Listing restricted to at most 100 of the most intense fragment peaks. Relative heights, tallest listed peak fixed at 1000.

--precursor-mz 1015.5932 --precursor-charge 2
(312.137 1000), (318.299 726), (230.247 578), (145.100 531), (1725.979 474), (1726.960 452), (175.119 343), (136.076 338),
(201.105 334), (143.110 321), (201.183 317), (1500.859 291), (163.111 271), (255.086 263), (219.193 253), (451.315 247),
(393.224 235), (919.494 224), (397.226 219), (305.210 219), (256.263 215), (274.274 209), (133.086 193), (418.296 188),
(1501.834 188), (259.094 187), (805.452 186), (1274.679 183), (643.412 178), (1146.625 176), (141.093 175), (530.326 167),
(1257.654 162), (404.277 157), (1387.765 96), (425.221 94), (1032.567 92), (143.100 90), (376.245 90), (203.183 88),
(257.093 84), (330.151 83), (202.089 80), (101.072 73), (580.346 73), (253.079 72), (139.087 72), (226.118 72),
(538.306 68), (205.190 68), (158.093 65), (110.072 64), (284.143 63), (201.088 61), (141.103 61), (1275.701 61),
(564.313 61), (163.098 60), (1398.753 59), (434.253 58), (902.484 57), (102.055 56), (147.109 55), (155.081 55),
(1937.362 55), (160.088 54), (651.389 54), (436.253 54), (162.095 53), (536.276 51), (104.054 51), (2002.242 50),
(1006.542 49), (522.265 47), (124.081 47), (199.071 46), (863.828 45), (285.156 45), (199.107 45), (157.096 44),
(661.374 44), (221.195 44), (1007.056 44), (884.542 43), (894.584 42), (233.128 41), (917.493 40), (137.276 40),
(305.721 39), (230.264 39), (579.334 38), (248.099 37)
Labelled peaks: 101.072 [imm(Q)] | 102.055 [imm(E)] | 158.093 [y1-NH3] | 175.119 [y1] | 305.210 [whole tag] | 393.224 [y3] | 522.265 [y4] | 530.326 [b2] | 643.412 [b3] | 805.452 [y7] | 884.542 [b5] | 902.484 [y8-NH3] | 919.494 [y8] | 1007.056 [prec-NH3 2+] | 1032.567 [y9] | 1146.625 [y10] | 1257.654 [y11-NH3] | 1274.679 [y11] | 1387.765 [y12] | 1500.859 [y13]
Best hit: [+304.2054]-PQLLQNINGIIEAFR (prob. 90%)
PTMs: an iTRAQ 8-plex tag on the N-terminus | Explained intensity: 22% | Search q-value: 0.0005 | Protein: Cornulin (CRNN, Q9UBG3) | Protein positions: 2-16 | Protein's organism: Homo sapiens | Observed mass: 2029.172 Da

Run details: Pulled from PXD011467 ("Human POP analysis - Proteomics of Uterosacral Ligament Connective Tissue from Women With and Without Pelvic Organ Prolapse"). The sample analysed here came from Homo sapiens. Sample details: material: uterosacral ligament connective tissue. Protease: trypsin. What were the spectra measured on? Q Exactive.